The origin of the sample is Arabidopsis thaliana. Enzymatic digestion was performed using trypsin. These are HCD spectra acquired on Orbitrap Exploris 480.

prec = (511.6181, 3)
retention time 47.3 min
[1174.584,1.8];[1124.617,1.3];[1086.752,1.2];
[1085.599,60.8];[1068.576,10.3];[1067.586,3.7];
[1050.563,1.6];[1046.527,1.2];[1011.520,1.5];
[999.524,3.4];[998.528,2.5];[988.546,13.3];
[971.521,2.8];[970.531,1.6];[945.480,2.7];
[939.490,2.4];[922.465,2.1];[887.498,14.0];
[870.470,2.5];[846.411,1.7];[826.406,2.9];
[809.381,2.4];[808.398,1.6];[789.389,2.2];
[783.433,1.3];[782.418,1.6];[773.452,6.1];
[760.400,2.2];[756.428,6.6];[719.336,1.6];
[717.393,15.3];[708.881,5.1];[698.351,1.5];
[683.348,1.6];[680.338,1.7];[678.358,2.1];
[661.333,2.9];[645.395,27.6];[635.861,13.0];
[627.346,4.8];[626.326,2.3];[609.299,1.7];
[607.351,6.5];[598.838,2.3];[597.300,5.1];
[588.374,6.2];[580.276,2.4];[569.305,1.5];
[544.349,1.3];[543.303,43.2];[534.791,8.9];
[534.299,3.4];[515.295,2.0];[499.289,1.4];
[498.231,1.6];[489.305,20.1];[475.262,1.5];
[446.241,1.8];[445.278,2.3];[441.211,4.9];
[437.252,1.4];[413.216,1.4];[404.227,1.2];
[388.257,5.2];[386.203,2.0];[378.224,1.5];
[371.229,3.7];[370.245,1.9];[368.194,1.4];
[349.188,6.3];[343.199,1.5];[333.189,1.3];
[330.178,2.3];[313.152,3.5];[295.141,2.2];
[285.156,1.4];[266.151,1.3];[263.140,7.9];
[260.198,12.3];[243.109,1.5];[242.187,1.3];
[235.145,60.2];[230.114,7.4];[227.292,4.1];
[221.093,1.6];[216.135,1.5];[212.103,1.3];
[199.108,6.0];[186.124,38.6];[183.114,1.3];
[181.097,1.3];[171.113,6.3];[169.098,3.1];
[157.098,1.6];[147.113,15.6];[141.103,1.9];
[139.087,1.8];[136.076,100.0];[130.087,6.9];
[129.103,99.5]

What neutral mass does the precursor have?
1531.832 Da, which is the difference m/z − 1.00728 multiplied by 3.

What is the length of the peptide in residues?
14 residues.

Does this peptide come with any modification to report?
No, none to report.

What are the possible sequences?
VYGKPTNQGVTQLK
Chance of being right: 0.99

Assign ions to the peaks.
y1 +K (147.11) | y2 +L (260.20) | y3 +Q (388.26) | y4 +T (489.31) | y5 +V (588.37) | y6 +G (645.40) | y7 +Q (773.45) | y8 +N (887.50) | y9 +T (988.55) | y10 +P (1085.60) | y10^2+ (543.30) | y11^2+ +K (607.35) | y12^2+ +G (635.86) | y13^2+ +Y (717.39) | b2 +VY (263.14) | b7 (760.40) | b9 +QG (945.48) | y1-18 (129.10) | y1-17 (130.09) | y2-18 (242.19) | y3-18 (370.25) | y3-17 (371.23) | y7-17 (756.43) | y7-18^2+ (378.22) | y8-17 (870.47) | y9-18 (970.53) | y9-17 (971.52) | y10-18 (1067.59) | y10-17 (1068.58) | y10-18^2+ (534.30) | y10-17^2+ (534.79) | y11-17^2+ (598.84) | y12-17^2+ (627.35) | y13-17^2+ (708.88) | a2 (235.15) | GV internal (157.10) | PT-28 internal (171.11) | PT-18 internal (181.10) | GK internal (186.12) | PT internal (199.11) | TQ-18 internal (212.10) | YG internal (221.09) | TQ internal (230.11) | NQ internal (243.11) | QGV internal (285.16) | PTN-18 internal (295.14) | PTN internal (313.15) | TQL internal (343.20) | YGK internal (349.19) | QGVT internal (386.20) | PTNQ internal (441.21) | YGKP internal (446.24) | PTNQG internal (498.23) | PTNQGV internal (597.30) | Imm-Y (136.08)

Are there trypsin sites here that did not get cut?
None were missed.